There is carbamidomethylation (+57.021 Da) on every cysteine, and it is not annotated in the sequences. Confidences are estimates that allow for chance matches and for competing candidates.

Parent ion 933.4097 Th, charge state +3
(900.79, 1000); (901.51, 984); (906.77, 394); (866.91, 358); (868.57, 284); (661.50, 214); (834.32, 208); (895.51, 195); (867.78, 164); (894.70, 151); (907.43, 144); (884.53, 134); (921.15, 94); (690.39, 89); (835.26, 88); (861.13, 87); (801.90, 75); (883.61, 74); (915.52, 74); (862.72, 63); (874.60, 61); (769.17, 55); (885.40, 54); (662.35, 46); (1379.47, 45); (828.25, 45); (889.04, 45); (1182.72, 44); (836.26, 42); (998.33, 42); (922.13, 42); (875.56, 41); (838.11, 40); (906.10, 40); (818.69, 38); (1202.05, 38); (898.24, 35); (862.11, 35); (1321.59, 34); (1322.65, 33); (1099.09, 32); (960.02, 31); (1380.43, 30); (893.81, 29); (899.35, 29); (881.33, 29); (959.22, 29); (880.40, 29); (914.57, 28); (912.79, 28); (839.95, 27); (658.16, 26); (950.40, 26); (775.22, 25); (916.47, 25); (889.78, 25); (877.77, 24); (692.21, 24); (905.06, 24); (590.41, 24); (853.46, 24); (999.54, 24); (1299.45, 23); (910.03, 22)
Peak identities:
  901.51 y9
  1321.59 y13
  661.50 y13^2
  838.11 y16^2
  1182.72 y22^2
  881.33 b8
  884.53 y9-NH3
  1202.05 y23-H3PO4^2
  1379.47 b13-H3PO4
  690.39 b13-H3PO4^2
  834.32 y24-H3PO4^3 or y23^3
  866.91 y24^3 or y17-H3PO4^2
  907.43 y17-NH3^2 or y17-H2O^2
  885.40 y9-NH3 M+1
  1322.65 y13 M+1
  1380.43 b13-H3PO4 M+1
Matches:
1. AEPHSEDDSRDAS[+79.9663]PPEPASPTIGLDK (0.70)
2. AEPHSEDDS[+79.9663]RDASPPEPASPTIGLDK (0.15)
Organism: Mus musculus

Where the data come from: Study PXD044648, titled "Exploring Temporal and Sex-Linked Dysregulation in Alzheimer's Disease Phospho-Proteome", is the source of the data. The analysed material came from Mus musculus. The sample: material: hippocampus; time: 9 months of age; extract: TiO2-enriched phosphopeptides. Proteins were cut into peptides with trypsin. Mass spectrometer LTQ Orbitrap Elite, fragmentation CID. The fragment scans are low resolution (about ±0.5 m/z).